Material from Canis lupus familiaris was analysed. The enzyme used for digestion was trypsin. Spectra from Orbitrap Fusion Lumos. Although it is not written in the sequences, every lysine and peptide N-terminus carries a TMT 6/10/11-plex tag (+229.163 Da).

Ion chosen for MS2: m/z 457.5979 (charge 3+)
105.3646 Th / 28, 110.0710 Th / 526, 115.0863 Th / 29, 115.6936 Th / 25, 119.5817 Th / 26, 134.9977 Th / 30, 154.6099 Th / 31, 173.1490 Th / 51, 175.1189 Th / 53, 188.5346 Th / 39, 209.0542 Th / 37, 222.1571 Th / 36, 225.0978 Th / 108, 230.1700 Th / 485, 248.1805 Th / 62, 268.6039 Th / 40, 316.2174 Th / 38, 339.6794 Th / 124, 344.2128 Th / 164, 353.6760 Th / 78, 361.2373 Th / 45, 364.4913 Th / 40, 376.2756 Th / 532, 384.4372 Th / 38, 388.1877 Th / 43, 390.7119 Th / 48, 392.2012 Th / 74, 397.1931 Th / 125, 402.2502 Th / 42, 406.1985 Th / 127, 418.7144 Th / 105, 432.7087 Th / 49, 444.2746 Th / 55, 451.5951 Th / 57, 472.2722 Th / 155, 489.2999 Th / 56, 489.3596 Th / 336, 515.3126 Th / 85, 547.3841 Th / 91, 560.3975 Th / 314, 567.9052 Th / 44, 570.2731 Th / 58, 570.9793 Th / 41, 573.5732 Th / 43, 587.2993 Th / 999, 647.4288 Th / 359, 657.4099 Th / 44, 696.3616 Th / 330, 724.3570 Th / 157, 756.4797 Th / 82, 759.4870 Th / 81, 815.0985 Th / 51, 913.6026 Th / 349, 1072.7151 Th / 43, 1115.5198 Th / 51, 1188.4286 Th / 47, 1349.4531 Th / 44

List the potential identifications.
NQDHSALK - firm, 99%

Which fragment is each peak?
mz,ion
376.2756,y1
489.3596,y2
560.3975,y3
647.4288,y4
344.2128,b1
472.2722,b2
587.2993,b3
724.3570,b4
406.1985,b5^2
570.2731,b3-NH3
353.6760,b4-H2O^2
397.1931,b5-H2O^2
432.7087,b6-H2O^2
316.2174,a1
444.2746,a2
696.3616,a4
451.5951,p-H2O^3
225.0978,internal HS
110.0710,Imm-H
230.1700,cleaved tag

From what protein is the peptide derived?
Phosphopentomutase (PGM2, A0A8C0PRW0), residues 366 to 373.

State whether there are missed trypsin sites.
Zero.